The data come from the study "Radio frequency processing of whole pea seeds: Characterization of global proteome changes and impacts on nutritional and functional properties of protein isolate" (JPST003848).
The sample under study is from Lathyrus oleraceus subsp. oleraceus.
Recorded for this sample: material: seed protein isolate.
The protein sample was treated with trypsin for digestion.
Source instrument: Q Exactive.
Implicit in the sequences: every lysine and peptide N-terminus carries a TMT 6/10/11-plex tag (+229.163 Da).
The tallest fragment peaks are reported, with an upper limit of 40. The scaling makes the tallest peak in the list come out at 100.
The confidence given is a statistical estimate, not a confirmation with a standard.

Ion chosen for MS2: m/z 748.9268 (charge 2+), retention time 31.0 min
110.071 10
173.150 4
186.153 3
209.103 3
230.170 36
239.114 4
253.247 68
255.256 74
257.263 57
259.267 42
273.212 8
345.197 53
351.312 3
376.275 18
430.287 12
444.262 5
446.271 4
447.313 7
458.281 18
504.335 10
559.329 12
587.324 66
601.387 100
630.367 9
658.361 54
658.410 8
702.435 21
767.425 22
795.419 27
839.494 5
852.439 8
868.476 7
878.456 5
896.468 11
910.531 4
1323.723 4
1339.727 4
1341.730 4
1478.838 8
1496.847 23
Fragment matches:
| m/z | ion |
|---|---|
| 376.275 | y1 |
| 447.313 | y2 |
| 504.335 | y3 |
| 601.387 | y4 |
| 702.435 | y5 |
| 839.494 | y6 |
| 910.531 | y7 |
| 345.197 | b1 |
| 458.281 | b2 |
| 587.324 | b3 |
| 658.361 | b4 |
| 795.419 | b5 |
| 896.468 | b6 |
| 878.456 | b6-H2O |
| 430.287 | a2 |
| 559.329 | a3 |
| 630.367 | a4 |
| 767.425 | a5 |
| 868.476 | a6 |
| 1496.847 | p |
| 209.103 | internal AH |
| 239.114 | internal HT |
| 110.071 | H immonium |
| 230.170 | intact tag |
Candidate: DIEAHTPGAK (confident)
Modified residues: only the fixed ones; Elemental formula: C60[13C]8H111N15[15N]2O20; Calculated monoisotopic mass: 1495.8400 Da; Error: -0.7 ppm; Share of listed intensity explained: 64%; Taxon: Pisum sativum; Measured neutral mass: 1495.839 Da